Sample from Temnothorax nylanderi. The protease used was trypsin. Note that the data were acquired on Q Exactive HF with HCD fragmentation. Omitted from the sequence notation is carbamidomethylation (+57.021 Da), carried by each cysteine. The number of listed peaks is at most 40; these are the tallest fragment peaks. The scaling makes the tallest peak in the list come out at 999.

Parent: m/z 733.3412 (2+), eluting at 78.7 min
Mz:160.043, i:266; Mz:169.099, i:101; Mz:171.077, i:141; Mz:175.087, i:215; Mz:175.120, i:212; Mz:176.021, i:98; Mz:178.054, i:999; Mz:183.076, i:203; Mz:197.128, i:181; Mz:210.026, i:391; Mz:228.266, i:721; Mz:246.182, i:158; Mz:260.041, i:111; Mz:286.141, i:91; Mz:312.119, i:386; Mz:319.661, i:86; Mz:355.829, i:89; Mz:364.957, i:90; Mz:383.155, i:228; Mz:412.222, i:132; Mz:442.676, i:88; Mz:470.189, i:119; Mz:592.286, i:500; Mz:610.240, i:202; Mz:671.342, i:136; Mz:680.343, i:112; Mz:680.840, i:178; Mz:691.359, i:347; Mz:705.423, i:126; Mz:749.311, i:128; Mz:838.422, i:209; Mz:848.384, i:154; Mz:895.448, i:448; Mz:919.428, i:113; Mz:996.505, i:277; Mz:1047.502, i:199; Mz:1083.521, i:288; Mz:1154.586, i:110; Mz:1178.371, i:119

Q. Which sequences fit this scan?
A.
1) [Gln->pyro-Glu]-QAEASTGFVGCISR | confident

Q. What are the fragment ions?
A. 592.286 -> y5, 895.448 -> y8, 312.119 -> b3, 691.359 -> y6, 1083.521 -> y10, 996.505 -> y9, 383.155 -> b4, 175.120 -> y1, 838.422 -> y7, 183.076 -> b2, 610.240 -> b7-H2O, 470.189 -> b5

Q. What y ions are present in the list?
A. y1, y5, y6, y7, y8, y9 and y10.

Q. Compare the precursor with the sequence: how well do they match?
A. The calculated m/z is 733.3406, so the error is +0.8 ppm.

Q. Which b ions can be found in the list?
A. b2, b3, b4 and b5.

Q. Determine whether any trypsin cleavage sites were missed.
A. None were missed.